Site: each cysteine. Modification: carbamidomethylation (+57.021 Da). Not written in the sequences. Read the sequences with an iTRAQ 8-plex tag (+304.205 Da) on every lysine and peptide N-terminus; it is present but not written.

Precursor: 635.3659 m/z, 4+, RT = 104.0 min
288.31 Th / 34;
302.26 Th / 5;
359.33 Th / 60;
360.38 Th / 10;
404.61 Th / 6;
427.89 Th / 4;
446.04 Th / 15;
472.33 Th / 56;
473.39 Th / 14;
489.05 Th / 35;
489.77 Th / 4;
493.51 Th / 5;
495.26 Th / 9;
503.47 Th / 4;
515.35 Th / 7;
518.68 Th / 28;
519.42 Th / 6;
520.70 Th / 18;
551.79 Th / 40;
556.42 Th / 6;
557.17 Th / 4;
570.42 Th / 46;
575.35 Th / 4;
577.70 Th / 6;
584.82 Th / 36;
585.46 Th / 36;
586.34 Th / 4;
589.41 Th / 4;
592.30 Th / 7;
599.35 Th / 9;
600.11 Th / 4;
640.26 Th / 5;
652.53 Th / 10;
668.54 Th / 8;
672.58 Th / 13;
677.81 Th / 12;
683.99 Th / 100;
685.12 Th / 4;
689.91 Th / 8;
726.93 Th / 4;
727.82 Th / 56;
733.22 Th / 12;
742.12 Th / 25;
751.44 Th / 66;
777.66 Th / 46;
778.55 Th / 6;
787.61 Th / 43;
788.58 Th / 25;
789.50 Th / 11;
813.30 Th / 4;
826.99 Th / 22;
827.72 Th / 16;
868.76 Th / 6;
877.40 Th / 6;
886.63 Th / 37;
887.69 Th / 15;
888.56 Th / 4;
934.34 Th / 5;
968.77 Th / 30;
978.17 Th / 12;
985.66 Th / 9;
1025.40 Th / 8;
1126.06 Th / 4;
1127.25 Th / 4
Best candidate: VHAELADVLTEAVVDSILAIR
P(correct): 0.99
Calculated mass: 2537.4372 Da | Error: -1.0 ppm | Explained intensity: 50% | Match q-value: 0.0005 | Protein match: T-complex protein 1 subunit zeta (Cct6a, F7ELS2) | Protein positions: 160-180 | Neutral mass: 2537.434 Da | Order taken from the database: V1-L5, A6-V8, L9-T10, I20-R21
Peak labels: 288.31 -> y_2 | 359.33 -> y_3 | 472.33 -> y_4 | 585.46 -> y_5 | 672.58 -> y_6 | 787.61 -> y_7 | 886.63 -> y_8 | 985.66 -> y_9 | 493.51 -> y_9++ | 427.89 -> b_5++ | 570.42 -> b_8++ | 677.81 -> b_10++ | 742.12 -> b_11++ | 777.66 -> b_12++ | 826.99 -> b_13++ | 934.34 -> b_15++ | 668.54 -> b_10-H2O++ | 733.22 -> b_11-H2O++ | 968.77 -> b_16-H2O++ | 1025.40 -> b_17-H2O++ | 360.38 -> y_3 isotope | 473.39 -> y_4 isotope | 586.34 -> y_5 isotope | 788.58 -> y_7 isotope | 887.69 -> y_8 isotope

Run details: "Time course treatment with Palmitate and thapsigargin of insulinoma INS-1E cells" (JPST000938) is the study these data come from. Sampled organism(s): Rattus rattus. Sample conditions: material: INS-1E insulinoma cells; strain: INS-1E. Cleaved with trypsin. Acquired on LTQ Orbitrap Velos with CID. Fragment m/z values are accurate only to about 0.5.